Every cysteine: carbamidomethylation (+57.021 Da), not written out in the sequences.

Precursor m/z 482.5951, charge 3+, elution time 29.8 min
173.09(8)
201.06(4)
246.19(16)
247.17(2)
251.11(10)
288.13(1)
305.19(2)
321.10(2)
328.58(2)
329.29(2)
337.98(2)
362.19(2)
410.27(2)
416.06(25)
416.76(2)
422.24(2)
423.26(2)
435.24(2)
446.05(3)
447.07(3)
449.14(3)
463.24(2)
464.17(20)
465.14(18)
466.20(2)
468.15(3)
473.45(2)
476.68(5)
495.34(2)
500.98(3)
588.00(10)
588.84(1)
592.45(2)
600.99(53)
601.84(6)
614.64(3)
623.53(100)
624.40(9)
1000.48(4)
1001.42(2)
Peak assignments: a2 (173.09) | b2 (201.06) | y2 (246.19) | b4 (329.29) | y12+++ (416.06) | y8++ (446.05) | y13+++ (449.14) | precursor-H2O+++ (476.68) | y9++ (495.34) | y11++ (588.00) | b12++ (600.99) | y12++ (623.53)
Likeliest peptide: TVAGKVSEQGKDAR
P(correct): 0.99
Formula: C59H104N20O22
Monoisotopic mass: 1444.7634 Da
Backbone bonds with an ion: 7 of 13
Observed mass: 1444.763 Da

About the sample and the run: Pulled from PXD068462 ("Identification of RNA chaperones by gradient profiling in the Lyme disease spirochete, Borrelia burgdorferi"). The sample analysed here came from Borreliella burgdorferi. Sample conditions: run type: fraction series; strain: B31-5A4; material: cell lysate; medium: BSK-II medium; extract: glycerol gradient 10-40% fraction; fraction: fraction 5. Enzyme used for proteolysis: trypsin. Which instrument and fragmentation? LTQ Orbitrap Velos and CID. MS2 resolution: low (0.5 m/z tolerance).